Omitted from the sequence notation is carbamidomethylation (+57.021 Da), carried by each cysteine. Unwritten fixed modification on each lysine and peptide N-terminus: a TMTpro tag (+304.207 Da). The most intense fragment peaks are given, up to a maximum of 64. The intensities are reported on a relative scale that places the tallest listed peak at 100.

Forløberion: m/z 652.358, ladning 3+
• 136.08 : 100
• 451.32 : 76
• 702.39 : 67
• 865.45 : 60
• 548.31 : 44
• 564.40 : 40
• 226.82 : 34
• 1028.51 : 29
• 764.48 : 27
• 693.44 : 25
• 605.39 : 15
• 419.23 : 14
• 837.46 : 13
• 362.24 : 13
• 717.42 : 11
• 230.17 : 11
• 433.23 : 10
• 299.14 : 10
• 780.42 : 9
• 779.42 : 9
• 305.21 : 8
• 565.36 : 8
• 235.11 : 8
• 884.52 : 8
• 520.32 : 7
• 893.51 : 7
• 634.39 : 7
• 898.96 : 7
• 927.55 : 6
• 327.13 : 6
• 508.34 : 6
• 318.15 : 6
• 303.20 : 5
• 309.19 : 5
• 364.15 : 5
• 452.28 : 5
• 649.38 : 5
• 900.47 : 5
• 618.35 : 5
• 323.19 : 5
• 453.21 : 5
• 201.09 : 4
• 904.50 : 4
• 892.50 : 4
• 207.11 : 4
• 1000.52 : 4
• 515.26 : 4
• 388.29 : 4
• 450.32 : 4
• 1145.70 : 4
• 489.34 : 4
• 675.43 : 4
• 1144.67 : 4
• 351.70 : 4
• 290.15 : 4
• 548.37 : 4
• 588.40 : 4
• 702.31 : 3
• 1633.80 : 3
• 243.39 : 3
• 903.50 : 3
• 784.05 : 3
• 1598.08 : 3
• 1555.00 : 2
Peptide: GWPGYYYAELK
Confidence in the match: 0.99
PTMs: only the fixed ones; Chemical formula: C83[13C]14H137N15[15N]4O23; Calculated monoisotopic mass: 1954.0486 Da; Order taken from the database: P3-G4
Marked peaks: imm(Y) 136.08, AE internal 201.09, YA-CO internal 207.11, YA internal 235.11, YY-CO internal 299.14, intact tag 305.21, PGY internal 318.15, YY internal 327.13, b1 362.24, YAE internal 364.15, y1 451.32, a2 520.32, b2 548.31, y2 564.40, y3-H2O 675.43, y3 693.44, b4 702.39, y4 764.48, a5 837.46, b5 865.45, y5 927.55, a6 1000.52, b6 1028.51

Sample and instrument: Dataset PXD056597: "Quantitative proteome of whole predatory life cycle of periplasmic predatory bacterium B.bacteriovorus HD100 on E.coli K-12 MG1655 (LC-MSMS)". Source species: Bdellovibrio bacteriovorus HD100. The sample: strain: HD100 and K-12 MG1655; material: cell pellet; genotype: wild type; medium: Ca/HEPES buffer. Enzyme used for proteolysis: trypsin. Acquired on Orbitrap Fusion Lumos.